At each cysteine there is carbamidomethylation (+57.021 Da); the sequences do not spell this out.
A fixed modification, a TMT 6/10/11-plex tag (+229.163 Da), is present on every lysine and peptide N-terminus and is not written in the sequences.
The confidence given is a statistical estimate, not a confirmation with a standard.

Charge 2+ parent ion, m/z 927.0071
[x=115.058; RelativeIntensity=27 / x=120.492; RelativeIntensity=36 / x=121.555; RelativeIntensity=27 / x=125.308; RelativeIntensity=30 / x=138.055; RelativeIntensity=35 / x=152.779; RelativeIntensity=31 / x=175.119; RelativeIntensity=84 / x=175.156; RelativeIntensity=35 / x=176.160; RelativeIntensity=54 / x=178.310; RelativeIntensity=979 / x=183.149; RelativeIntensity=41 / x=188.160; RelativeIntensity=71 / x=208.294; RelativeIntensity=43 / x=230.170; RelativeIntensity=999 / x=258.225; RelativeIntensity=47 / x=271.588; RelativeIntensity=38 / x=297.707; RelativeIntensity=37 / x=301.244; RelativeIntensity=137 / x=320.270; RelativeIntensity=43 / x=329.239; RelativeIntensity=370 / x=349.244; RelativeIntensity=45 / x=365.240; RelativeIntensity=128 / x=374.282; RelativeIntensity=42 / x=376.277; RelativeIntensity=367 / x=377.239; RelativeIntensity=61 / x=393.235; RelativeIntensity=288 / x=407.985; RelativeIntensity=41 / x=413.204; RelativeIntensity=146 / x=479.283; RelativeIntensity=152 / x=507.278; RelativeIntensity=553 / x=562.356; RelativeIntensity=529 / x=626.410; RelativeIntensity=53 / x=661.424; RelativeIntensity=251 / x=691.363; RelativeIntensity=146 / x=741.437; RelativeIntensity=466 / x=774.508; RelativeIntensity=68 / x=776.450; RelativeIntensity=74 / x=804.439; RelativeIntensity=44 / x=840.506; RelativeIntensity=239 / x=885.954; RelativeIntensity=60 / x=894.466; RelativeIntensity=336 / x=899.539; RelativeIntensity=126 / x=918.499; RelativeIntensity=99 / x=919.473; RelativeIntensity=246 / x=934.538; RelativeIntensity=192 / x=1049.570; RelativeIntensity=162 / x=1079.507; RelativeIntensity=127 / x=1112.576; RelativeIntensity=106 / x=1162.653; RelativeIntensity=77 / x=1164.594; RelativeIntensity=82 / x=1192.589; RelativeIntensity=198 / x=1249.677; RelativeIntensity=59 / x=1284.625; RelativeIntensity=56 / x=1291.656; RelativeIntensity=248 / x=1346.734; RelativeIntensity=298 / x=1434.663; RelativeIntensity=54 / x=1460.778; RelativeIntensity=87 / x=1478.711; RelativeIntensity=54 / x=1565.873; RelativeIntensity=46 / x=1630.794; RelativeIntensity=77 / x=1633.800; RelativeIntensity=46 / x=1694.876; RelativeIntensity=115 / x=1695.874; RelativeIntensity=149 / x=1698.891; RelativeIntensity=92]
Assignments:
tag ion 230.170
a1 365.240
y1 376.277
b1 393.235
int PSID 413.204
a2 479.283
b2 507.278
y2 562.356
y3 661.424
b4 691.363
y4 774.508
a5 776.450
b5 804.439
parent-NH3 2+ 918.499
b6 919.473
y5 934.538
y6 1049.570
b7 1079.507
y7 1162.653
a8 1164.594
b8 1192.589
y8 1249.677
b9 1291.656
y9 1346.734
y10 1460.778
Top hit: YNPSIDCLVWK (confidence 0.99)
Chemical formula: C80[13C]8H135N17[15N]2O22S
Bond coverage: 10 of 10
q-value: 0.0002
From protein: AP-2 complex subunit mu (AP2M, O23140)
Protein's organism: Arabidopsis thaliana
Neutral mass: 1852.000 Da

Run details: Species of origin: Arabidopsis thaliana. Experimental condition: strain: Col-4; material: seedlings; genotype: wild type; medium: half-strength Murashige and Skoog, 1% sucrose, agar; fraction: 5. Proteolysis: trypsin. Peptides were fragmented with HCD and the spectra were recorded on Orbitrap Fusion Lumos.